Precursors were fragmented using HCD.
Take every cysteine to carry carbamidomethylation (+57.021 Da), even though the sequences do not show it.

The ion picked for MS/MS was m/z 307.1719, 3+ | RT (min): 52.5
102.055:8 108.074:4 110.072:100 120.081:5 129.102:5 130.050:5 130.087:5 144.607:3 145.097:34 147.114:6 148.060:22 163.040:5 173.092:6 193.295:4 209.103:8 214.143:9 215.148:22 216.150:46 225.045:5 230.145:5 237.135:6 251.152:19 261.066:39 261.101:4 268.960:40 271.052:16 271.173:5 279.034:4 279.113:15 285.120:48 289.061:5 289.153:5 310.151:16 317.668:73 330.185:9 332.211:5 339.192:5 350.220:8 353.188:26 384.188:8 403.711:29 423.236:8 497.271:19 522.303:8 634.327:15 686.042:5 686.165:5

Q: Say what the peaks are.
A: E immonium = 102.055, H immonium = 110.072, y1-H2O = 130.050, internal-TA-CO = 145.097, y1 = 148.060, internal-TA = 173.092, internal-AH = 209.103, internal-VH = 237.135, internal-HL = 251.152, y2 = 285.120, internal-TAH = 310.151, y5^2 = 317.668, internal-HLV = 350.220, y6^2 = 353.188, y3 = 384.188, y7^2 = 403.711, b4 = 423.236, y4 = 497.271, y5 = 634.327

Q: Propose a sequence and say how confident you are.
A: ITAHLVHE
Confidence: high, 99%
Lower-ranked matches: none close

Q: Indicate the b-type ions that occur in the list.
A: b4.

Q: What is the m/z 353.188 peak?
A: The signal at m/z 353.188 is annotated y6^2: the last 6 residues (AHLVHE), charge 2+.